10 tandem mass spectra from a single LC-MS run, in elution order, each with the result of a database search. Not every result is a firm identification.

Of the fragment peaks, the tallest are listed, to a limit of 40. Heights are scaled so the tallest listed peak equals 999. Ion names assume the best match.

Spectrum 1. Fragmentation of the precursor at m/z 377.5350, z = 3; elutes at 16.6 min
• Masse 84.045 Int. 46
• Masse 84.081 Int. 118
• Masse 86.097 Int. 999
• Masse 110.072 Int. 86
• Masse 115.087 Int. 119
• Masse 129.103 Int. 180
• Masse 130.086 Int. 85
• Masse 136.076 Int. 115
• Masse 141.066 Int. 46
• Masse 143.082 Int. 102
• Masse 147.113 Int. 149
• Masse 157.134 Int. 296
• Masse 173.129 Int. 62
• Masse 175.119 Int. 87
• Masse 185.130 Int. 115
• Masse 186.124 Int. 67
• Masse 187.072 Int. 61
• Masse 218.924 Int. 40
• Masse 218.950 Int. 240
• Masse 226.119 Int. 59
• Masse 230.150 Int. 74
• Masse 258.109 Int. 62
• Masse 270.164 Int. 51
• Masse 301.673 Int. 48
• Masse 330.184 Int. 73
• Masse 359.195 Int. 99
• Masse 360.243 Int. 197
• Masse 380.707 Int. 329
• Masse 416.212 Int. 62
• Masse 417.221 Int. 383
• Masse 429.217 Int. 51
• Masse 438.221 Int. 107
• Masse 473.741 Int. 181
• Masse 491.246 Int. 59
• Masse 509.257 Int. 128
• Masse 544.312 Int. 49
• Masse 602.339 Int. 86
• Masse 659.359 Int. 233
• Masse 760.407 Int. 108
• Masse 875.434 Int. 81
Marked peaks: {"86.097": "imm. L/I", "417.221": "y4", "380.707": "y7++", "157.134": "a2", "659.359": "y6", "473.741": "y9++", "509.257": "y10++", "115.087": "AA-CO internal", "185.130": "b2", "760.407": "y7", "438.221": "y8++", "143.082": "AA internal", "175.119": "y1", "602.339": "y5", "875.434": "y8", "330.184": "y6++", "258.109": "AAD internal", "187.072": "AD internal", "429.217": "y8-H2O++", "301.673": "y5++", "84.045": "imm. Q-NH3"}
Ranking:
#1 LAADTGK(+57.02)GGQR	likely
Measured neutral mass: 1129.583 Da

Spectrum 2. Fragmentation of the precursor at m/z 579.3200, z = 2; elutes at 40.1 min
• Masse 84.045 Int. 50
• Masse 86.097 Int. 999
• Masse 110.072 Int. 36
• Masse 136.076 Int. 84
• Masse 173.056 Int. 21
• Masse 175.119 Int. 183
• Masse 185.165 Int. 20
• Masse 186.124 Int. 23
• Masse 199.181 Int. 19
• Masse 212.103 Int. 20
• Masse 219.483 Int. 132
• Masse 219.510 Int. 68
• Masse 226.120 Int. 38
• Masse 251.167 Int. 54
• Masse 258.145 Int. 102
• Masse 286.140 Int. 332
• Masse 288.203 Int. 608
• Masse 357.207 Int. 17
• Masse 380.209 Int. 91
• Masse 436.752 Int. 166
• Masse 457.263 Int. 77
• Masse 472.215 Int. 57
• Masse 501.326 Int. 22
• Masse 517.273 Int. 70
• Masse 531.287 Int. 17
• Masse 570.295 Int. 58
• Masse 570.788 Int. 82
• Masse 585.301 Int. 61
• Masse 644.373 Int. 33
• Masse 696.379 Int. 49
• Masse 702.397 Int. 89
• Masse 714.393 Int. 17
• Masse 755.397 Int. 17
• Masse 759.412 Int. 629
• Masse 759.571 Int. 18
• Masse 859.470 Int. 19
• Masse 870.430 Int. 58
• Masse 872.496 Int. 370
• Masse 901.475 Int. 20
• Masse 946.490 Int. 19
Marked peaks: {"86.097": "imm. L/I", "759.412": "y6", "288.203": "y2", "872.496": "y7", "286.140": "b3", "175.119": "y1", "436.752": "y7++", "258.145": "a3", "380.209": "y6++", "702.397": "y5", "517.273": "y4", "870.430": "b8", "472.215": "GK(+57.02)ND internal", "173.056": "b2"}
Ranking:
#1 DGIIGK(+57.02)NDLR	very likely
Measured neutral mass: 1156.625 Da
Order not shown by the fragments: D1-G2, N7-D8

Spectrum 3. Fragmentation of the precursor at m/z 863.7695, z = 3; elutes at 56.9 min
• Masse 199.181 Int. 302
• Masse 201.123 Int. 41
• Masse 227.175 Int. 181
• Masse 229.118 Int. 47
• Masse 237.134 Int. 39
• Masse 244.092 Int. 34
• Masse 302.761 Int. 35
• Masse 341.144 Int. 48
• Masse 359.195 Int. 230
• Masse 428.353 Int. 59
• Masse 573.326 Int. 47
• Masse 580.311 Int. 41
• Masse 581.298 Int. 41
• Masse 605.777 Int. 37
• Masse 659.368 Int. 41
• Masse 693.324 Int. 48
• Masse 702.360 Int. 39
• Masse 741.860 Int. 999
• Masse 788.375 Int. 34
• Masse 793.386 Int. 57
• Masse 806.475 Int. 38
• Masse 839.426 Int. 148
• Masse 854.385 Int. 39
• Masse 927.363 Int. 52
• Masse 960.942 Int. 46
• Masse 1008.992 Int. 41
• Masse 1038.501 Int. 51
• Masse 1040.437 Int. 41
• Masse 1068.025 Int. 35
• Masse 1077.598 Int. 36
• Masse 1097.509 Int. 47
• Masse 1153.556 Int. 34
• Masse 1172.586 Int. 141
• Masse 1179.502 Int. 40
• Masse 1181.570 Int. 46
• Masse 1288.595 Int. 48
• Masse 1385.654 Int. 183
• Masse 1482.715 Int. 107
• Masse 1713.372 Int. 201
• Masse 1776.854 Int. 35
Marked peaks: {"199.181": "a2", "359.195": "y3", "227.175": "b2", "839.426": "y7", "573.326": "y5", "1181.570": "y10", "702.360": "y6", "806.475": "b7", "1077.598": "b10", "244.092": "GDA internal"}
Ranking:
#1 IIIDTLHVGDAGDSENVHELTPDK selected as M+1	very likely
Measured neutral mass: 2588.287 Da (M+1 peak)
Order not shown by the fragments: I3-H7, V8-D10, A11-S14, E15-V17, L20-T21, P22-K24

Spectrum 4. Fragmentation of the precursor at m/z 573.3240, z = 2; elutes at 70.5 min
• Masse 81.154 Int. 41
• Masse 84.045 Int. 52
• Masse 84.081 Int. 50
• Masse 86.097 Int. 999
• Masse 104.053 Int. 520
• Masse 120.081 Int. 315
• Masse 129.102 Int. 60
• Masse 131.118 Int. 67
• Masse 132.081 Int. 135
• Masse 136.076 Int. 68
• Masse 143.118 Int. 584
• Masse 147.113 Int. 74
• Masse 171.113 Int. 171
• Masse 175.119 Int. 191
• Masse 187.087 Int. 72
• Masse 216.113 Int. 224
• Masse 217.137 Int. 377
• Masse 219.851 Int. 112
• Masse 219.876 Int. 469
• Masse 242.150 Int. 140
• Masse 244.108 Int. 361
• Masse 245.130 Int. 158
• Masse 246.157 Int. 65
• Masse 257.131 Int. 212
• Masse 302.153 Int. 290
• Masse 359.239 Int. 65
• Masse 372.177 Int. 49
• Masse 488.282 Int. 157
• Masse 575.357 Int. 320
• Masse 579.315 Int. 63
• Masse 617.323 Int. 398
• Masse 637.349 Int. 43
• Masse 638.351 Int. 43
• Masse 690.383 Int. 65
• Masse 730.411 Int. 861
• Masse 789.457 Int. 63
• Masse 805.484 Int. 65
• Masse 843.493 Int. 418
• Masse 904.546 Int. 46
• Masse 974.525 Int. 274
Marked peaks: {"86.097": "imm. L/I", "730.411": "y6", "143.118": "a2", "104.053": "imm. M", "843.493": "y7", "617.323": "y5", "217.137": "IM-CO internal", "302.153": "b3", "974.525": "y8", "175.119": "y1", "171.113": "b2", "245.130": "IM internal", "488.282": "y4", "359.239": "y3", "246.157": "y2", "84.045": "imm. E-H2O", "372.177": "LEE internal"}
Ranking:
#1 GIMILEELAR selected as M+1	near certain
Measured neutral mass: 1144.633 Da (M+1 peak)
Order not shown by the fragments: G1-I2

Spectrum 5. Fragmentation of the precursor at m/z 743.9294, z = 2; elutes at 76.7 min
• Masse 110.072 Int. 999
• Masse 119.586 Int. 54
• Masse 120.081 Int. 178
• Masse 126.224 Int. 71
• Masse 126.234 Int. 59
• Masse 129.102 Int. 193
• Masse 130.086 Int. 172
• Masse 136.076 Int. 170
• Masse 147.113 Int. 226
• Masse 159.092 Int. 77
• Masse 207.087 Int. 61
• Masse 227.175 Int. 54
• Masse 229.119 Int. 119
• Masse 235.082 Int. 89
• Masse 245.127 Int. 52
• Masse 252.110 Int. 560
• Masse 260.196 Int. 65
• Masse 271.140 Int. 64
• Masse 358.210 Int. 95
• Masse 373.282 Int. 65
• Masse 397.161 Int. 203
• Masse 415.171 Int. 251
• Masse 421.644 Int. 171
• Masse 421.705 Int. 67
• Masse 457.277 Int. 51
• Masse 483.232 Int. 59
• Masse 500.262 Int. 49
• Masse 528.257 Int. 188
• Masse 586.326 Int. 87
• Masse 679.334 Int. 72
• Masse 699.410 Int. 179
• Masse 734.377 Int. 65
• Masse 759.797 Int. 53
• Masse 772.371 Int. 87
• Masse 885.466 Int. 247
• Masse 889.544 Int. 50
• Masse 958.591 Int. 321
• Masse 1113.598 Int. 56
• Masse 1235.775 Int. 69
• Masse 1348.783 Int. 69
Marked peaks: {"110.072": "imm. H", "252.110": "b2", "958.591": "y8", "415.171": "b3", "885.466": "b7", "147.113": "y1", "397.161": "b3-H2O", "129.102": "y1-H2O", "528.257": "b4", "699.410": "PFIVEL internal", "120.081": "imm. F", "130.086": "y1-NH3", "136.076": "imm. Y", "229.119": "VE internal", "358.210": "LPF internal", "235.082": "b2-NH3", "586.326": "PFIVE internal", "772.371": "b6", "1348.783": "y11", "260.196": "y2", "373.282": "y3", "227.175": "LL internal", "245.127": "PF internal", "500.262": "a4"}
Ranking:
#1 HNYLPFIVELLK selected as M+1	near certain
Measured neutral mass: 1485.844 Da (M+1 peak)
Order not shown by the fragments: P5-F6, V8-E9

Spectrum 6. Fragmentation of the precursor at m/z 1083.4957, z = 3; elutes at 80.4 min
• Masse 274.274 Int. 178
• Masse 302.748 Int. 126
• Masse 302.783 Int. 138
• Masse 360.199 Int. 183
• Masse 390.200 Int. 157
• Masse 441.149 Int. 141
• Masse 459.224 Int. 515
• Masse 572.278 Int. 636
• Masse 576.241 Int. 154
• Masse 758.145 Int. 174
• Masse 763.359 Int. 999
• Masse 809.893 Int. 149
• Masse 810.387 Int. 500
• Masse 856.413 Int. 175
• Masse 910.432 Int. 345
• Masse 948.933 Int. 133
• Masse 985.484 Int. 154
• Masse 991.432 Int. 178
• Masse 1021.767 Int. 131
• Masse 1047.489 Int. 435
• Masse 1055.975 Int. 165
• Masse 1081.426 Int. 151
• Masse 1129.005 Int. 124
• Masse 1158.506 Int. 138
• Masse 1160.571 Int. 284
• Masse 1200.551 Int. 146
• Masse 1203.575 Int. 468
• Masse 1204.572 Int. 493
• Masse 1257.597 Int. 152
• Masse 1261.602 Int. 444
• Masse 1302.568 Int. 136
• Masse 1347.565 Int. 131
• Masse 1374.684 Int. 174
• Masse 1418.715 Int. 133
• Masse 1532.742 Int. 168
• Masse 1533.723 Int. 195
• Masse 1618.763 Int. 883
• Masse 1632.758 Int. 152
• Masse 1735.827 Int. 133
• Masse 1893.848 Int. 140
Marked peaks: {"763.359": "y6", "1618.763": "y13", "459.224": "PVFD internal", "1047.489": "y8", "910.432": "y7", "390.200": "y3", "809.893": "y13++", "1893.848": "y16", "1158.506": "y9-NH3", "1129.005": "y19++"}
Ranking:
#1 IAPVFDC(+57.02)WFESGSMPFAQQHFPFENEK selected as M+3	very likely
Measured neutral mass: 3247.465 Da (M+3 peak)
Order not shown by the fragments: I1-W8, F9-S11, G12-M14, P15-Q19, P22-E24, N25-K27

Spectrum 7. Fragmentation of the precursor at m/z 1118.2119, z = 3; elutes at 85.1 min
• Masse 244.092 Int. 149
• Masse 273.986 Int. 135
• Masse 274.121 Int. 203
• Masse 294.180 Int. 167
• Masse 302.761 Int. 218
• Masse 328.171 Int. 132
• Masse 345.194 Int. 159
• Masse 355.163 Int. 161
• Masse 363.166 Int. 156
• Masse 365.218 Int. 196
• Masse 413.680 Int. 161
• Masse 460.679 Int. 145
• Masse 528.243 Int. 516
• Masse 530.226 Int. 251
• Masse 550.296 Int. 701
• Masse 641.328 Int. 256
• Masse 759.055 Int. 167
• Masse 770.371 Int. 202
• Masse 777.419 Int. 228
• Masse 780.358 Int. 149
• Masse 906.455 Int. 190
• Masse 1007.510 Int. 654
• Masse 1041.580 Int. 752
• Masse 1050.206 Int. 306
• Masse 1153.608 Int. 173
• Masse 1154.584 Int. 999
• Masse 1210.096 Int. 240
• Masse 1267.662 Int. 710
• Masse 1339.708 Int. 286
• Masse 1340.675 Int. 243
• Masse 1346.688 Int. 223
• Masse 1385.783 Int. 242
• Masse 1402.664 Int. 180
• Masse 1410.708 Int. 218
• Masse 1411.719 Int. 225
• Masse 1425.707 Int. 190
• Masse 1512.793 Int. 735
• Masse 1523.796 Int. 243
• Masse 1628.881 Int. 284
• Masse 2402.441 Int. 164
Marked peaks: {"1154.584": "y10", "1512.793": "y14", "1267.662": "y11", "550.296": "y5", "1007.510": "y9", "528.243": "b5", "641.328": "b6", "777.419": "y7", "770.371": "b7", "365.218": "y3", "906.455": "y8", "294.180": "y2", "244.092": "DQ internal"}
Ranking:
#1 NVDQAIEWNNEVEQGLSSAIFTENIGQAFK selected as M+1	very likely
Measured neutral mass: 3351.614 Da (M+1 peak)
Order not shown by the fragments: N1-A5, W8-L16, S17-A19, N24-I25, G26-Q27, F29-K30

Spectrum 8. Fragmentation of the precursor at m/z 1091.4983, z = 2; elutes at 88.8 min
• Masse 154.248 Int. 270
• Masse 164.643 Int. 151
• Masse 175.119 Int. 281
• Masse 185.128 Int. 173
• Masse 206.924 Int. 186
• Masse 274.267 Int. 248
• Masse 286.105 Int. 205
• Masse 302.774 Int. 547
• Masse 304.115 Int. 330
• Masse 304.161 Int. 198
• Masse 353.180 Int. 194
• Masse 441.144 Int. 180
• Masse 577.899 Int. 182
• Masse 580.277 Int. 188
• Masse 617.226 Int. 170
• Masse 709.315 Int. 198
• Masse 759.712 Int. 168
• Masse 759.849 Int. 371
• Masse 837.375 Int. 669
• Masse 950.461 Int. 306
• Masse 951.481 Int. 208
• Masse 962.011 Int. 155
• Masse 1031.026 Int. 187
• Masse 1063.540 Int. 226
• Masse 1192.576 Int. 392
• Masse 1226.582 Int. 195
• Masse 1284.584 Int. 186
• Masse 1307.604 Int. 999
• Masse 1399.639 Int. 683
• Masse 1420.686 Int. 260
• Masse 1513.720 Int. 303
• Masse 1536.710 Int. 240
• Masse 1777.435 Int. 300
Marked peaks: {"1307.604": "y10", "837.375": "y6", "1192.576": "y9", "759.849": "y12-NH3++", "304.115": "b3", "950.461": "y7", "175.119": "y1", "1420.686": "y11", "1063.540": "y8", "286.105": "b3-H2O", "304.161": "y2", "709.315": "y5", "580.277": "y4"}
Ranking:
#1 STDLDNDIDELIQEFEER selected as M+1	near certain
Measured neutral mass: 2180.982 Da (M+1 peak)
Order not shown by the fragments: S1-D3, L4-D7, F15-E16

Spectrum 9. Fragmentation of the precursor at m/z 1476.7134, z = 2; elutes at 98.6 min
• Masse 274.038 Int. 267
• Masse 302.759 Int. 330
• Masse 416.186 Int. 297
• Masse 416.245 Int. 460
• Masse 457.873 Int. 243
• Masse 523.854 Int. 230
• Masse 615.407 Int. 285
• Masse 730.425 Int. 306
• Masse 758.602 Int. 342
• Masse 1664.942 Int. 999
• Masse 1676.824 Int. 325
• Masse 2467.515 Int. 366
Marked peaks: {"1676.824": "y14", "730.425": "y6", "615.407": "y5"}
Ranking:
#1 WLTDQTSSDQIEDITDEMLDLIIEK selected as M+1	toss-up
Measured neutral mass: 2951.412 Da (M+1 peak)

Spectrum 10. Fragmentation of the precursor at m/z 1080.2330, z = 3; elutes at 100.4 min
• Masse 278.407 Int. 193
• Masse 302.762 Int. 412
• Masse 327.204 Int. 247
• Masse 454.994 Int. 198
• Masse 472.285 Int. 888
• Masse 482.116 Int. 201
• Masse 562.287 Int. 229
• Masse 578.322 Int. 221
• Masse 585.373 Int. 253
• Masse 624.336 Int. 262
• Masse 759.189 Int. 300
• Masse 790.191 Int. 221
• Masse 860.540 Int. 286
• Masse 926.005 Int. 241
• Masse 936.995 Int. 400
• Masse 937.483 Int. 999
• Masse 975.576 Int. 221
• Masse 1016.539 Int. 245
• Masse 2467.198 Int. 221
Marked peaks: {"472.285": "y4", "860.540": "y7", "585.373": "y5", "327.204": "b3", "975.576": "y8"}
Ranking:
#1 NVLSANTEFFAQIENLIEDIDFKLPVTR selected as M+2	long shot
#2 NVLSANTEFFAQIEN(+0.98)LIEDIDFKLPVTR selected as M+1	long shot
#3 NVLSAN(+0.98)TEFFAQIENLIEDIDFKLPVTR selected as M+1	long shot
Measured neutral mass: 3237.677 Da (M+2 peak)

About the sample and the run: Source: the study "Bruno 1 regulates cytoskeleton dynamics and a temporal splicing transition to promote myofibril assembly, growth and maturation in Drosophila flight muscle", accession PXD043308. The sample was sourced from Drosophila melanogaster. The study examines how the CELF family RNA-binding protein Bruno 1 (Bru1) controls myofibril assembly, growth and maturation and a developmental splicing transition in Drosophila indirect flight muscle. Whole-proteome label-free mass spectrometry compared control (w1118) and bru1 mutant (bru1M2) flight muscle at 72 h after puparium formation and in 1-day adults, with 4 biological replicates per genotype, alongside mRNA-Seq. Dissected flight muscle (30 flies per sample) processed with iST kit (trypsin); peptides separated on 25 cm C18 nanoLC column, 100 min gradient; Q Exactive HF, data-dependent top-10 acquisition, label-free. Conditions of this sample: material: flight muscle. The peptides result from digestion with trypsin. Spectra were acquired by HCD fragmentation; the instrument was Q Exactive HF.